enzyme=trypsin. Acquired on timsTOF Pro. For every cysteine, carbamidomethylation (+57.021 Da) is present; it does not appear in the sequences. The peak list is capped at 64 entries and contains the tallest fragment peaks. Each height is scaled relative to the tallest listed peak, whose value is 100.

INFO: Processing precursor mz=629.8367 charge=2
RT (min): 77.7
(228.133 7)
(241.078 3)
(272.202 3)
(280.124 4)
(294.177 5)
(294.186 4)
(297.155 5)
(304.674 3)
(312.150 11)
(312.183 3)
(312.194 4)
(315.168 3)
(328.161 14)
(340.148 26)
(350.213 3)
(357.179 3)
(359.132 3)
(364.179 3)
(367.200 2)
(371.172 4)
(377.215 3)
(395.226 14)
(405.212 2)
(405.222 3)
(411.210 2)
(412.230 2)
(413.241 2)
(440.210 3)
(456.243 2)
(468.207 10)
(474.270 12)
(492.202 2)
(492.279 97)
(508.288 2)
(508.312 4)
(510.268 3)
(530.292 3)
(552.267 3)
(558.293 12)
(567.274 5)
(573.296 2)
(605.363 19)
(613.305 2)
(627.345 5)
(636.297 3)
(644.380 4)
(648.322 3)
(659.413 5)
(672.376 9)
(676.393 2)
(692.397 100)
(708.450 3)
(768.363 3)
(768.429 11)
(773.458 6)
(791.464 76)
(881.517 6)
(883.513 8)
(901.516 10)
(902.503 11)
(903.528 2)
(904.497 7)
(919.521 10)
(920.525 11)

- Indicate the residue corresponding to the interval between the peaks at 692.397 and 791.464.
  Taking the difference yields 99.067, in agreement with valine (V), residue mass 99.068.

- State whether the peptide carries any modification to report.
  Yes, the peptide bears cyclisation to pyroglutamate on the N-terminus.

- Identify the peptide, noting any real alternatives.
    [Gln->pyro-Glu]-QEVQVSLPTFK 0.99

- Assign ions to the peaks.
  294.18 (y2), 395.23 (y3), 492.28 (y4), 605.36 (y5), 692.40 (y6), 791.46 (y7), 919.52 (y8), 241.08 (b2), 340.15 (b3), 468.21 (b4), 567.27 (b5), 377.22 (y3-H2O), 474.27 (y4-H2O), 773.46 (y7-H2O), 901.52 (y8-H2O), 902.50 (y8-NH3), 636.30 (b6-H2O), 312.15 (a3), 440.21 (a4), 228.13 (internal VQ), 456.24 (internal EVQV), 920.53 (y8 13C)

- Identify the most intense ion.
  That's y6 at m/z 692.397, in other words the last 6 residues (SLPTFK), charge 1+.